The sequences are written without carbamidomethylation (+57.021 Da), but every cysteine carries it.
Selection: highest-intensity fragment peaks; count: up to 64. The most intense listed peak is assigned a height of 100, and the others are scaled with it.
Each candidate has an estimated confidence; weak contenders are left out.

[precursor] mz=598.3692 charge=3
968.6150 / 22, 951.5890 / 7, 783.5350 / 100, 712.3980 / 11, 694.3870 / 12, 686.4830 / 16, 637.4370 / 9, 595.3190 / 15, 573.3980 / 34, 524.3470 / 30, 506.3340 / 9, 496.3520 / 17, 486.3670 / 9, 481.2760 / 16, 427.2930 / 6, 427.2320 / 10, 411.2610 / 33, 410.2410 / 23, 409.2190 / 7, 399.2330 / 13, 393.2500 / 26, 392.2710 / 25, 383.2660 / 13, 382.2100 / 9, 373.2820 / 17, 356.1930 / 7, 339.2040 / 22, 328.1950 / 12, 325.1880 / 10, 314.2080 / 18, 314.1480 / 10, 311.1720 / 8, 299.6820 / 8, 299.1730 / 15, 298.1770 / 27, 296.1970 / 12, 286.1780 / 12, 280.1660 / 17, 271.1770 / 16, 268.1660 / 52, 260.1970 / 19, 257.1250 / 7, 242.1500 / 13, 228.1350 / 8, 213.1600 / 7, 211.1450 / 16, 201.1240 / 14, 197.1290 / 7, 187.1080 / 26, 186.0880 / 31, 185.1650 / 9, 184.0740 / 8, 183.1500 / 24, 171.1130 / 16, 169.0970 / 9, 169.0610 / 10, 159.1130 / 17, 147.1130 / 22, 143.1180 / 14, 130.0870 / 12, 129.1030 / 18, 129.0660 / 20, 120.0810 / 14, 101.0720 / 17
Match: VSVLGAAGGIGQPLSLLLK
Conf.: firm
Calculated mass: 1792.0822 Da
Backbone bonds with an ion: 11 of 18
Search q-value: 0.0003
Protein match: Malate dehydrogenase (tca-15, Q7S1D6)
Marked peaks:
968.6150 / 22 [y9], 951.5890 / 7 [y9-NH3], 783.5350 / 100 [y7], 712.3980 / 11 [b9], 694.3870 / 12 [b9-H2O], 686.4830 / 16 [y6], 637.4370 / 9 [none], 595.3190 / 15 [none], 573.3980 / 34 [y5], 524.3470 / 30 [PLSLL internal], 506.3340 / 9 [none], 496.3520 / 17 [none], 486.3670 / 9 [y4], 481.2760 / 16 [none], 427.2930 / 6 [LSLL internal], 427.2320 / 10 [none], 411.2610 / 33 [PLSL internal], 410.2410 / 23 [none], 409.2190 / 7 [none], 399.2330 / 13 [none], 393.2500 / 26 [none], 392.2710 / 25 [y7++], 383.2660 / 13 [y7-H2O++], 382.2100 / 9 [none], 373.2820 / 17 [y3], 356.1930 / 7 [GIGQ internal], 339.2040 / 22 [QPL internal], 328.1950 / 12 [none], 325.1880 / 10 [none], 314.2080 / 18 [LSL internal], 314.1480 / 10 [none], 311.1720 / 8 [none], 299.6820 / 8 [none], 299.1730 / 15 [IGQ internal], 298.1770 / 27 [PLS internal], 296.1970 / 12 [LSL-H2O internal], 286.1780 / 12 [b3], 280.1660 / 17 [PLS-H2O internal], 271.1770 / 16 [none], 268.1660 / 52 [b3-H2O], 260.1970 / 19 [y2], 257.1250 / 7 [GAAG internal], 242.1500 / 13 [LGA internal], 228.1350 / 8 [GGI internal], 213.1600 / 7 [none], 211.1450 / 16 [none], 201.1240 / 14 [none], 197.1290 / 7 [none], 187.1080 / 26 [b2], 186.0880 / 31 [AGG internal], 185.1650 / 9 [none], 184.0740 / 8 [none], 183.1500 / 24 [none], 171.1130 / 16 [none], 169.0970 / 9 [b2-H2O], 169.0610 / 10 [none], 159.1130 / 17 [a2], 147.1130 / 22 [y1], 143.1180 / 14 [none], 130.0870 / 12 [y1-NH3], 129.1030 / 18 [y1-H2O], 129.0660 / 20 [none], 120.0810 / 14 [none], 101.0720 / 17 [Q immonium]

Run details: The sample was taken from Neurospora crassa. Conditions of this sample: strain: FGSC 2489; genotype: wild type; medium: Vogel's salts, pre-grown on 2% sucrose; treatment: cellobiose; dose: 0.5%; time: 2 minute. Proteolysis: trypsin. Tandem mass spectra were obtained on Q Exactive.